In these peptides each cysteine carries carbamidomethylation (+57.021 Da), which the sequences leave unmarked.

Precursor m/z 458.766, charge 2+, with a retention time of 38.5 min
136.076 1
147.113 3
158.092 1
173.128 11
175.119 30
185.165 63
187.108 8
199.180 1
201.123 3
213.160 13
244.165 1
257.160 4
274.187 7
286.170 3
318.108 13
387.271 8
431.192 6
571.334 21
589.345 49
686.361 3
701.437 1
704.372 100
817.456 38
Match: VLDW[+15.9949]IVR (90%)
Modifications: oxidation on W4
Matched intensity: 92%
Bonds covered: 6 of 6
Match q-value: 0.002
Measured neutral mass: 915.517 Da
Order not fixed by the main ion series: none
Labelled peaks:
mz,ion
175.12,y1
274.19,y2
387.27,y3
589.35,y4
704.37,y5
817.46,y6
213.16,b2
158.09,y1-NH3
257.16,y2-NH3
571.33,y4-H2O
686.36,y5-H2O
185.17,a2
318.11,internal-DW[+15.9949]
431.19,internal-LDW[+15.9949]

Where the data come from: Digestion protease: trypsin. Instrument | Q Exactive HF.